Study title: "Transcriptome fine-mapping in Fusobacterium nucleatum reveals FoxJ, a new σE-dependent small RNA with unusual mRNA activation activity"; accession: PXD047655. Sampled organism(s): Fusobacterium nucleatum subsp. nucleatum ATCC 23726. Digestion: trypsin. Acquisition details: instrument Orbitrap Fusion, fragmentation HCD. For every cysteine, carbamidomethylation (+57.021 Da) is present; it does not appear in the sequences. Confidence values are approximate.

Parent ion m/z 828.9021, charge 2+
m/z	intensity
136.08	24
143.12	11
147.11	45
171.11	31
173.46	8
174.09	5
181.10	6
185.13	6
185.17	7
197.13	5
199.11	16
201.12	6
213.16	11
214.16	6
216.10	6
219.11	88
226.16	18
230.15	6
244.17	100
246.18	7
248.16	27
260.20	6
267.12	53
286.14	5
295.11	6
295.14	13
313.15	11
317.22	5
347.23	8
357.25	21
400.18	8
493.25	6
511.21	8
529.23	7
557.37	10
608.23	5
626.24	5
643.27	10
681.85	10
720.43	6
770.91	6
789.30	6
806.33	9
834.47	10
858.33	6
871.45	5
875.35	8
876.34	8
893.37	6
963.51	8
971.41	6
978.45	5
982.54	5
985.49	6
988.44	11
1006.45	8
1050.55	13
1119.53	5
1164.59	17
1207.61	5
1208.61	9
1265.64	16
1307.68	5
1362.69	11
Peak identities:
147.11: y_1
244.17: y_2
357.25: y_3
557.37: y_5
720.43: y_6
834.47: y_7
963.51: y_8
1050.55: y_9
1164.59: y_10
1265.64: y_11
1362.69: y_12
681.85: y_12++
295.11: b_2
226.16: y_2-H2O
267.12: a_2
171.11: int PT-CO
181.10: int PT-H2O
199.11: int PT
201.12: int SL
216.10: int TN
295.14: int PTN-H2O
313.15: int PTN
400.18: int PTNS
529.23: int PTNSE
643.27: int PTNSEN
136.08: imm Y
Potential peptides:
#1 YMPTNSENYSLLPK (very strong, 99%)
Chemical formula: C74H113N17O24S
Calculated monoisotopic mass: 1655.7865 Da
Share of listed intensity explained: 58%
Backbone bonds with an ion: 11 of 13
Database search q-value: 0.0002
Protein match: Autotransporter domain-containing protein (C7Y58_04335, A0ABM6TPN3)
Order not shown by the fragments: Y1-M2, S10-L11